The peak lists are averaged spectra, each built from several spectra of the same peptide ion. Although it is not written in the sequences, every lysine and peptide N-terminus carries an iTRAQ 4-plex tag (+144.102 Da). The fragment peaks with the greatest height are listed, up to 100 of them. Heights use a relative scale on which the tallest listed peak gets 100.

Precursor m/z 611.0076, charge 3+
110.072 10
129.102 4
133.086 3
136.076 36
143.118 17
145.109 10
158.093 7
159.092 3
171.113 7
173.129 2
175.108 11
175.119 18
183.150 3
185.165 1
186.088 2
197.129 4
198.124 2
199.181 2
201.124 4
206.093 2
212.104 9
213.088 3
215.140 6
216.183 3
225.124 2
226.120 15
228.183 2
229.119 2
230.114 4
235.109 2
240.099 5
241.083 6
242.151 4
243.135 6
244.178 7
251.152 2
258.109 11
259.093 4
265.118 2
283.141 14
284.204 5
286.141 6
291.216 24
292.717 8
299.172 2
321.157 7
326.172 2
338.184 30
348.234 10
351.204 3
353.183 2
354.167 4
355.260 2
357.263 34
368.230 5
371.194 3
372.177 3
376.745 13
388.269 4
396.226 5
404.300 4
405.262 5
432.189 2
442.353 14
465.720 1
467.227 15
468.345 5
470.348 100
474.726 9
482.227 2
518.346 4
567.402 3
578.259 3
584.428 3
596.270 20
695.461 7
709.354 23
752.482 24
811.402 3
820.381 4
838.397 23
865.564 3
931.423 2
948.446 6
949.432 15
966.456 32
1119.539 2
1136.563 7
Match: VLLPQGIQELEEYR - very high
Mods: only the fixed ones
Elemental formula: C80[13C]3H135N20[15N]O25
Calculated mass: 1830.0009 Da
From protein: Structural maintenance of chromosomes protein 3 homolog (PFD0685c, Q8I1U7)
What each peak is: 175.119: y1, 338.184: y2, 467.227: y3, 596.270: y4, 709.354: y5, 838.397: y6, 966.456: y7, 1136.563: y9, 244.178: b1, 357.263: b2, 470.348: b3, 567.402: b4, 695.461: b5, 752.482: b6, 865.564: b7, 158.093: y1-NH3, 321.157: y2-NH3, 578.259: y4-H2O, 820.381: y6-H2O, 948.446: y7-H2O, 949.432: y7-NH3, 474.726: y7-H2O^2, 1119.539: y9-NH3, 216.183: a1, 442.353: a3, 143.118: internal-GI-CO, 171.113: internal-GI, 186.088: internal-QG, 198.124: internal-PQ-CO, 215.140: internal-EL-CO, 225.124: internal-EL-H2O, 226.120: internal-PQ, 230.114: internal-QE-CO, 240.099: internal-QE-H2O, 241.083: internal-EE-H2O, 242.151: internal-IQ, 243.135: internal-EL, 258.109: internal-QE, 259.093: internal-EE, 283.141: internal-PQG, 299.172: internal-QGI, 353.183: internal-IQE-H2O, 354.167: internal-ELE-H2O, 371.194: internal-IQE, 372.177: internal-ELE, 396.226: internal-LPQG, 136.076: imm(Y), 145.109: tag ion

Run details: The sample was sourced from Plasmodium falciparum. Fragmentation = HCD.